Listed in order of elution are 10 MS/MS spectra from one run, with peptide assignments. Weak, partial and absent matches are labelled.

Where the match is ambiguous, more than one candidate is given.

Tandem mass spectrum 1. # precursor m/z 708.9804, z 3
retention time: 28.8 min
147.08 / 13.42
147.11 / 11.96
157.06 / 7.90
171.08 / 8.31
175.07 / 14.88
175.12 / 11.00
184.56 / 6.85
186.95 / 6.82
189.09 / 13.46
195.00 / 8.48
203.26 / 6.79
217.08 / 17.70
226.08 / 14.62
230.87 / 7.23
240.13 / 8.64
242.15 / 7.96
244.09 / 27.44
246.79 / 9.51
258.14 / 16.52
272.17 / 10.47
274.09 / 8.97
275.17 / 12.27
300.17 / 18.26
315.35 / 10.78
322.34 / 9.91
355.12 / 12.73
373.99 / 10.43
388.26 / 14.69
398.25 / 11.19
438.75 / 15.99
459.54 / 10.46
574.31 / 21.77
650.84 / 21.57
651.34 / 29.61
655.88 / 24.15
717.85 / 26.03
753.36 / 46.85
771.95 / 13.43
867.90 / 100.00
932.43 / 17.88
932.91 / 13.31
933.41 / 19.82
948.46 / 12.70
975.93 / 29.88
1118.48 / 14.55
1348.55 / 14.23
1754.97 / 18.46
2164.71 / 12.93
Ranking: {"SSSEGGDAGNDTRN(deam)TTADLQK": "45%", "SSSEGGDAGN(deam)DTRNTTADLQK": "40%"}
Peak labels (best match):
147.11 → y_1
275.17 → y_2
388.26 → y_3
717.85 → y_13 2+
753.36 → y_14 2+
867.90 → y_17 2+
975.93 → y_19 2+
175.07 → b_2
258.14 → y_2-NH3
157.06 → b_2-H2O
244.09 → b_3-H2O
147.08 → a_2
189.09 → internal SE-CO
217.08 → internal SE
242.15 → internal LQ

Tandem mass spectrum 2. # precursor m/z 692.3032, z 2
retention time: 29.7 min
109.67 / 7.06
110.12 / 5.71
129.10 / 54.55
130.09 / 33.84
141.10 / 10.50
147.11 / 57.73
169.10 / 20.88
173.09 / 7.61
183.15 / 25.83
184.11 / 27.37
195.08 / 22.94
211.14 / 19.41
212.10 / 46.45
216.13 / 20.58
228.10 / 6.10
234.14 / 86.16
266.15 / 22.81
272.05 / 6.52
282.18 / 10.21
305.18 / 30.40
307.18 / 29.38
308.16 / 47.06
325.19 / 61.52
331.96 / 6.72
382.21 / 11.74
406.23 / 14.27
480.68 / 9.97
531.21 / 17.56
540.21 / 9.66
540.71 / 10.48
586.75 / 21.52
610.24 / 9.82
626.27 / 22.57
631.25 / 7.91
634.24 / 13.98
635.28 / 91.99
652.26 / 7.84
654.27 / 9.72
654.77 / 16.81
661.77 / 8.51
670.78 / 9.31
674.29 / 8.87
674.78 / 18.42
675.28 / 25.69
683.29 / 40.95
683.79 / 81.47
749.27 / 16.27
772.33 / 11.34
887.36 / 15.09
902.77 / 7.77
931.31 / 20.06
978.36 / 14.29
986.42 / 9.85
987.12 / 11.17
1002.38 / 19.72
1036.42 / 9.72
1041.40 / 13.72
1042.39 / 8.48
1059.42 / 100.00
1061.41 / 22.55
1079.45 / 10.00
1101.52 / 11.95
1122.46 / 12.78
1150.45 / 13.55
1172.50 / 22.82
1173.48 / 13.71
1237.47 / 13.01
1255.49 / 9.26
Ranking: {"NPLGDDDASATASK, carrying a sodium ion in place of a proton (+21.982 Da) at an undetermined site": "90%"}
Peak labels:
147.11 → y_1
234.14 → y_2
305.18 → y_3
406.23 → y_4
887.36 → y_9
1002.38 → y_10
1059.42 → y_11
1172.50 → y_12
586.75 → y_12 2+
635.28 → y_13 2+
212.10 → b_2
325.19 → b_3
382.21 → b_4
634.24 → b_6
749.27 → b_7
978.36 → b_10
1150.45 → b_12
1237.47 → b_13
129.10 → y_1-H2O
130.09 → y_1-NH3
216.13 → y_2-H2O
1041.40 → y_11-H2O
1042.39 → y_11-NH3
626.27 → y_13-H2O 2+
195.08 → b_2-NH3
307.18 → b_3-H2O
308.16 → b_3-NH3
1061.41 → b_11-H2O
184.11 → a_2
1122.46 → a_12
683.29 → prec-H2O 2+
683.79 → prec-NH3 2+
173.09 → internal AT
183.15 → internal PL-CO
211.14 → internal PL

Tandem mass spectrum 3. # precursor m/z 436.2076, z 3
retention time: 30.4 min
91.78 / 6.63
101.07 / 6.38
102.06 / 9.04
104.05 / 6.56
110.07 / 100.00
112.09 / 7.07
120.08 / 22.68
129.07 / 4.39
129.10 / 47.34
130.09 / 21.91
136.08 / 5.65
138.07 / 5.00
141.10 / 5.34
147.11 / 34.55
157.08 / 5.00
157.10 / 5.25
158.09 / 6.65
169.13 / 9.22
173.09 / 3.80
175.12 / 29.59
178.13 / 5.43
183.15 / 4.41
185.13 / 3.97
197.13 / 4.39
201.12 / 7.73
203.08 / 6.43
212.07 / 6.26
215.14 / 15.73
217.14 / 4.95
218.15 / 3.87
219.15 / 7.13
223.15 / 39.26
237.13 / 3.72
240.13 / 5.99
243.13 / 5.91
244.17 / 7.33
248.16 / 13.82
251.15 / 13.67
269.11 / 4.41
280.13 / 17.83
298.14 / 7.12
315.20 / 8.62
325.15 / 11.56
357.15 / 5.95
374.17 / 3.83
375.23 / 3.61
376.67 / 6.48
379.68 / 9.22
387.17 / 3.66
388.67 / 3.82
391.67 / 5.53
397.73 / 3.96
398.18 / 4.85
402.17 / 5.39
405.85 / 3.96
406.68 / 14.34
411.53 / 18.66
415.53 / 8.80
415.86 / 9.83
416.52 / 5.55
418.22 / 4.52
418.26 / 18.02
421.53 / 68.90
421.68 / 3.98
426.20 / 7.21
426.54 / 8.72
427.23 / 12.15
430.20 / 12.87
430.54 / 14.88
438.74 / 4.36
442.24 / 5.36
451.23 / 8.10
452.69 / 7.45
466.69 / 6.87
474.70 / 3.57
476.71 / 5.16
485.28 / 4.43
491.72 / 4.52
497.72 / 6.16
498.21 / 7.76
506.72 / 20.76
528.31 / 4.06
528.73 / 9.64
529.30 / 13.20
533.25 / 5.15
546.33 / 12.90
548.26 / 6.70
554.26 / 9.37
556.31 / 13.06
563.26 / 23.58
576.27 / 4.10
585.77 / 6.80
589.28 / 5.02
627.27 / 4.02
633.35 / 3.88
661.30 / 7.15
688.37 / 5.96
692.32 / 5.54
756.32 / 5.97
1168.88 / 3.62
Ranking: none found

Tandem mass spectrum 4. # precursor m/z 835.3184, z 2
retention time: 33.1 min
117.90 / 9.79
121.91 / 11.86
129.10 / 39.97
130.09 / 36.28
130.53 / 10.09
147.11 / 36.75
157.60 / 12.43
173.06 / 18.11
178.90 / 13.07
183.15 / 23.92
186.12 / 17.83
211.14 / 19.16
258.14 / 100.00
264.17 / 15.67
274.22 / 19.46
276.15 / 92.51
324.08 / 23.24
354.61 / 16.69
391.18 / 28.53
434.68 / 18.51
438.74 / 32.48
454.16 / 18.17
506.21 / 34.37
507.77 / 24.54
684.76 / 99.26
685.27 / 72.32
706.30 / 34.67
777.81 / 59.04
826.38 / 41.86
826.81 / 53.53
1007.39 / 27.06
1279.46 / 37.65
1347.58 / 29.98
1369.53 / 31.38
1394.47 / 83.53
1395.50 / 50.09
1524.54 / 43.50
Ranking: {"DGEPIENEEEDDEK with a sodium ion in place of a proton (+21.982 Da); the site is not settled": "90%"}
Peak labels:
147.11 → y_1
276.15 → y_2
391.18 → y_3
506.21 → y_4
1007.39 → y_8
777.81 → y_13 2+
173.06 → b_2
324.08 → b_3
1279.46 → b_11
1394.47 → b_12
129.10 → y_1-H2O
130.09 → y_1-NH3
258.14 → y_2-H2O
826.81 → prec-NH3 2+
183.15 → internal PI-CO
211.14 → internal PI

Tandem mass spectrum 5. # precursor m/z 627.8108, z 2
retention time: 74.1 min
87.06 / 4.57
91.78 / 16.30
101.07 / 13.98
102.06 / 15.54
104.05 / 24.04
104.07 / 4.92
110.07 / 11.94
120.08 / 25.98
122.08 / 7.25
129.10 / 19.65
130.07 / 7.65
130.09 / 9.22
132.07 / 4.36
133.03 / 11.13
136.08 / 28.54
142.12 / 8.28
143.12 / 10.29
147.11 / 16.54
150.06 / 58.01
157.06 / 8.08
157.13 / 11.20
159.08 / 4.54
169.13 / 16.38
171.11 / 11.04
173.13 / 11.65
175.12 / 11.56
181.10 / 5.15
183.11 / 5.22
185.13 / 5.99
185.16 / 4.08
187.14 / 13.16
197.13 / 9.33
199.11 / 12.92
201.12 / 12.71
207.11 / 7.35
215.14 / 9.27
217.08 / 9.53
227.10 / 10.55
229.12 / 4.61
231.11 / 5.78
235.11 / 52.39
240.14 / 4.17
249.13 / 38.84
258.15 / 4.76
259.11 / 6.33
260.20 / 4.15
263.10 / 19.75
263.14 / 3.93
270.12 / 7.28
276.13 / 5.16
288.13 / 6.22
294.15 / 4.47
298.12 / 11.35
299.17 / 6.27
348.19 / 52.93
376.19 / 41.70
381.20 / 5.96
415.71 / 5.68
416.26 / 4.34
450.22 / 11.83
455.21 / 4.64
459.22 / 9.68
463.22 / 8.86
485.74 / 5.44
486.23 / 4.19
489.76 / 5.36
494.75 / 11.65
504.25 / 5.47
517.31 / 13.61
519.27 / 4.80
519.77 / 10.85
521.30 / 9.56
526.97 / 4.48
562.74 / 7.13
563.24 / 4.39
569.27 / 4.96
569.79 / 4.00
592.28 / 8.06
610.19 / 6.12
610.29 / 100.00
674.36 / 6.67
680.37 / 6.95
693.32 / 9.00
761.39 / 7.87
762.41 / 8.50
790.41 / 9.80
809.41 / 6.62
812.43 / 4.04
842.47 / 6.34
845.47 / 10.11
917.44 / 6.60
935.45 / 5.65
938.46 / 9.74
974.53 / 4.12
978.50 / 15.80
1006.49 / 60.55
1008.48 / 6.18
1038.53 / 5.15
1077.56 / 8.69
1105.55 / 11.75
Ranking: {"TDLRFQSSAVM": "95%"}
Bond coverage: 5 of 10
Peak labels:
150.06 → y_1
249.13 → y_2
1038.53 → y_9
519.77 → y_9 2+
217.08 → b_2
761.39 → b_6
381.20 → b_6 2+
935.45 → b_8
1006.49 → b_9
1105.55 → b_10
231.11 → y_2-H2O
415.71 → b_7-H2O 2+
917.44 → b_8-H2O
459.22 → b_8-H2O 2+
494.75 → b_9-H2O 2+
978.50 → a_9
1077.56 → a_10
258.15 → internal SAV
101.07 → imm. Q
104.05 → imm. M
120.08 → imm. F

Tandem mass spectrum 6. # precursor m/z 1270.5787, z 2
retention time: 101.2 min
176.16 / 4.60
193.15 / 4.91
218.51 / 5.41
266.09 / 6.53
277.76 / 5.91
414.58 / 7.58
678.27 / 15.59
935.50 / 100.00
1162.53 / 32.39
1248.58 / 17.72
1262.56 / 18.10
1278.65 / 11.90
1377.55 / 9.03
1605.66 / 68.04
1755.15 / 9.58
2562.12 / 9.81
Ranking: {"TDLNPDNLQGGDDLDPNYVLSSR + a sodium ion in place of a proton (+21.982 Da) (site open)": "40%"}
Peak labels:
935.50 → y_8
1278.65 → y_11
678.27 → b_6
1377.55 → b_13
1605.66 → b_15

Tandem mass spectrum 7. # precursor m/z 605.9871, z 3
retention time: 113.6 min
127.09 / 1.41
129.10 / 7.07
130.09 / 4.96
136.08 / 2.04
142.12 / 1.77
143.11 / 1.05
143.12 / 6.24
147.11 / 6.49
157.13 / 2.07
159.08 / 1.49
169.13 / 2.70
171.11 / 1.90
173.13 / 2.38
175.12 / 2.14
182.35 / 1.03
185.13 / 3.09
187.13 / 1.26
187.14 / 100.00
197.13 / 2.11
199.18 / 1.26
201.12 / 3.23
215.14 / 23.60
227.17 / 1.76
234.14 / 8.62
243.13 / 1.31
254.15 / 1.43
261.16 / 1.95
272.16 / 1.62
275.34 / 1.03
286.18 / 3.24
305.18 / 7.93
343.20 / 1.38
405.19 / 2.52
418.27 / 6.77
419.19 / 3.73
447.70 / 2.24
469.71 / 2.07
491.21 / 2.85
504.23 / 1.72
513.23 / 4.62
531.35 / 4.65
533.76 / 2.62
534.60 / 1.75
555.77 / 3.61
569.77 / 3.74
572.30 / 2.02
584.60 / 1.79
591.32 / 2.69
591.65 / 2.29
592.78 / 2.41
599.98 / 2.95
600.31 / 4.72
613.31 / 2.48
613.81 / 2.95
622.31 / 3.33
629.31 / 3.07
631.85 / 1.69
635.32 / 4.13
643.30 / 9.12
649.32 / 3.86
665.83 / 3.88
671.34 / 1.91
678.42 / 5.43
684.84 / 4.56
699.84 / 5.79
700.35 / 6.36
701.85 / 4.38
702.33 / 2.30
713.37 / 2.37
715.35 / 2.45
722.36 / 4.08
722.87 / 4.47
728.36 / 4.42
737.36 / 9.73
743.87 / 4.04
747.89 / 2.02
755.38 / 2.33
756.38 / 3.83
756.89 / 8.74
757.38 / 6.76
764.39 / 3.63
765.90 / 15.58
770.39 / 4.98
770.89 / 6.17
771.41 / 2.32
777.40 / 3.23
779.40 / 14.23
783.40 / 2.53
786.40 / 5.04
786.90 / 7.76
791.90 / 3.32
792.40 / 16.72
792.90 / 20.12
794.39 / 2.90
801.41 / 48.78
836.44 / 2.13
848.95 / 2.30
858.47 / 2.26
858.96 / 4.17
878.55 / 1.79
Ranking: {"TLASLSPETSLFIIASK and a potassium ion in place of a proton (+37.956 Da), position not fixed by the fragments": "90%"}
Peak labels:
147.11 → y_1
234.14 → y_2
305.18 → y_3
418.27 → y_4
531.35 → y_5
678.42 → y_6
622.31 → y_11 2+
665.83 → y_12 2+
765.90 → y_14 2+
801.41 → y_15 2+
572.30 → y_16 3+
215.14 → b_2
286.18 → b_3
129.10 → y_1-H2O
130.09 → y_1-NH3
201.12 → y_4-NH3 2+
613.31 → y_11-H2O 2+
613.81 → y_11-NH3 2+
713.37 → y_13-H2O 2+
756.89 → y_14-H2O 2+
757.38 → y_14-NH3 2+
792.40 → y_15-H2O 2+
792.90 → y_15-NH3 2+
848.95 → y_16-H2O 2+
197.13 → b_2-H2O
187.14 → a_2
599.98 → prec-H2O 3+
600.31 → prec-NH3 3+
157.13 → internal LA-CO
159.08 → internal AS
185.13 → internal LA
199.18 → internal II-CO
227.17 → internal II
254.15 → internal LAS-H2O
261.16 → internal LF
272.16 → internal LAS

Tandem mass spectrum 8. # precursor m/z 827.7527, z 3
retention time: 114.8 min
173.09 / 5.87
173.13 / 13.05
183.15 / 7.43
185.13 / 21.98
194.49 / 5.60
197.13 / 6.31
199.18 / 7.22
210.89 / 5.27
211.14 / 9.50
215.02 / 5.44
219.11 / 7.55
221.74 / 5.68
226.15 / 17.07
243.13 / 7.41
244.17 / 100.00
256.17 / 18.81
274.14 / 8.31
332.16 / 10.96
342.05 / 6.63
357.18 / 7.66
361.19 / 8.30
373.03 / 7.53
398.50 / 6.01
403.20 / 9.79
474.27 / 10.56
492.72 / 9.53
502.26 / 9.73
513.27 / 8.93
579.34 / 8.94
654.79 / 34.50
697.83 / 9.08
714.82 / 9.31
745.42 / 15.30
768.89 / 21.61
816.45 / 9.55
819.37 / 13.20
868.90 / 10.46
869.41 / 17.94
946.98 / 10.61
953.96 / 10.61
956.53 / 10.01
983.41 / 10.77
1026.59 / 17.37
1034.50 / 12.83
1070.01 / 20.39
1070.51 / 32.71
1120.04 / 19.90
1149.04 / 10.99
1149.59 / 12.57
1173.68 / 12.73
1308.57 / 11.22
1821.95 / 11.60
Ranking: {"IAAFADAAVDPIDFPLAPAYAVPK with a potassium ion in place of a proton (+37.956 Da); the site is not settled": "40%"}
Peak labels:
244.17 → y_2
745.42 → y_7
816.45 → y_8
1026.59 → y_10
1173.68 → y_11
768.89 → y_14 2+
1821.95 → y_17
946.98 → y_18 2+
1149.04 → y_22 2+
185.13 → b_2
256.17 → b_3
474.27 → b_5
1308.57 → b_13
226.15 → y_2-H2O
332.16 → internal PAY
357.18 → internal DAAV
361.19 → internal AAFA
403.20 → internal APAY
502.26 → internal PAYAV

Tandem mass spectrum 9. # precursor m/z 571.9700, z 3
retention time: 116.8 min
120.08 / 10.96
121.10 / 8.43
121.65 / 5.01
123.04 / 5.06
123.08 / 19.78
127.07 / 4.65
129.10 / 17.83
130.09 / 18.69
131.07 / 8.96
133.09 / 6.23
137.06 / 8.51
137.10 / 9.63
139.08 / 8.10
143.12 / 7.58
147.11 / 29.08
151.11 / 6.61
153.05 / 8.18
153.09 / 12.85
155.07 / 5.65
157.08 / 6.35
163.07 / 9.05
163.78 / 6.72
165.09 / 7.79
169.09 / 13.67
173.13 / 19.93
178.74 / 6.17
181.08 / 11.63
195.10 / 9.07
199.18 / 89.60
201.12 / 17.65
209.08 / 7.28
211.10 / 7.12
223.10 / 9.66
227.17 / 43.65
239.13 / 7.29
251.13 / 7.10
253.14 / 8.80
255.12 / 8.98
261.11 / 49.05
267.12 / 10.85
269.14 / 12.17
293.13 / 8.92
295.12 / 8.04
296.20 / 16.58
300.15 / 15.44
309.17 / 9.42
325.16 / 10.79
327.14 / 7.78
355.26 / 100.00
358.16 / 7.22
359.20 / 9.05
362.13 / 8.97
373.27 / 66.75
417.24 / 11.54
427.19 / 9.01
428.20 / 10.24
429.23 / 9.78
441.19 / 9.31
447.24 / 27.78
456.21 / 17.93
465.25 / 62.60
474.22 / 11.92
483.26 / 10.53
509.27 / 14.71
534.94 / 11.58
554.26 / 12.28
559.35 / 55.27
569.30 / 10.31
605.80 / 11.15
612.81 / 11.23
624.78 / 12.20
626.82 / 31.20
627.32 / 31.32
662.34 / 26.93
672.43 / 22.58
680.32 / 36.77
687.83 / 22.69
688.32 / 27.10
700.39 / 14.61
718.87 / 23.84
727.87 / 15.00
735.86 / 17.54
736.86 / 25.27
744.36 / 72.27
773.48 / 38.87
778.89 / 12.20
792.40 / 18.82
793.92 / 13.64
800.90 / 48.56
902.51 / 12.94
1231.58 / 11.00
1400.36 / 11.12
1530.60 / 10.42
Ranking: not identified

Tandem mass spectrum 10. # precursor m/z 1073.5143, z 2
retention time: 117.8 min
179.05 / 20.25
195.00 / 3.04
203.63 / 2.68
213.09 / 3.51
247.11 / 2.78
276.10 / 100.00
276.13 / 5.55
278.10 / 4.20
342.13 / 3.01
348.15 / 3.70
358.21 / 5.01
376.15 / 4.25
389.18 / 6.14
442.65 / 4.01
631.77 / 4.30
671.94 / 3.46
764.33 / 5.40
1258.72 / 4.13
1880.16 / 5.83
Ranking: {"LGDNTYPFLLTFPDYLPC(cam)": "60%"}
Peak labels:
179.05 → y_1
276.10 → y_2
389.18 → y_3
764.33 → y_6
213.09 → internal PD
358.21 → internal PFL
376.15 → internal PDY

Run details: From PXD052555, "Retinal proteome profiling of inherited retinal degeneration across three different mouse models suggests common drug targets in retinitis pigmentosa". The sample is from Mus musculus. Sample details: material: retina; genotype: wild type; health: healthy; time: postnatal day 38; setting: dark rearing to postnatal day 28, then cyclic light rearing for 9 days; sex: female. Protease: trypsin. Instrument: Q Exactive (fragmentation by HCD).